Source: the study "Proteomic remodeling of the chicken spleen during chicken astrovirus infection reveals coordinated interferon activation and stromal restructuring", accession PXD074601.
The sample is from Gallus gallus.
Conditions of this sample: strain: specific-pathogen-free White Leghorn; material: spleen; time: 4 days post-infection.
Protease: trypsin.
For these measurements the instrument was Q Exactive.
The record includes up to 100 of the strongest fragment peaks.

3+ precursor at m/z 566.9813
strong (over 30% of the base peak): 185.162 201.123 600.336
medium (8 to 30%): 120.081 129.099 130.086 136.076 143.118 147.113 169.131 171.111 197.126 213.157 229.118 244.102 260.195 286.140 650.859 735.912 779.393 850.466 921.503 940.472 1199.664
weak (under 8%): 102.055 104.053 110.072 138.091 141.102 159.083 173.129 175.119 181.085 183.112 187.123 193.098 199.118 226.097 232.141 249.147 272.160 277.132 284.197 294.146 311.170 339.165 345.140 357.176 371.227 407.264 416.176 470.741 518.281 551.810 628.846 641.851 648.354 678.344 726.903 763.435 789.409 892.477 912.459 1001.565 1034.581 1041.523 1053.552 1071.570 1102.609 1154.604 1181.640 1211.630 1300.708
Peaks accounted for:
147.113: y1
260.195: y2
518.281: y4
789.409: y6
1001.565: y8
1102.609: y9
551.810: y9 2+
1199.664: y10
600.336: y10 2+
1300.708: y11
650.859: y11 2+
735.912: y13 2+
229.118: b2
286.140: b3
130.086: y1-NH3
371.227: y3-H2O
641.851: y11-H2O 2+
726.903: y13-H2O 2+
201.123: a2
272.160: int. GIT
284.197: int. LGI
102.055: Imm-E
Candidate: DLGITPTVIRDEELK - 99%
Modified residues: none | Formula: C74H127N19O26 | Calculated monoisotopic mass: 1697.9200 Da | Bond coverage: 10 of 14 | From protein: Aminopeptidase like 1 (NPEPL1, F1NSZ4) | Taxon: Gallus gallus | Neutral mass: 1697.922 Da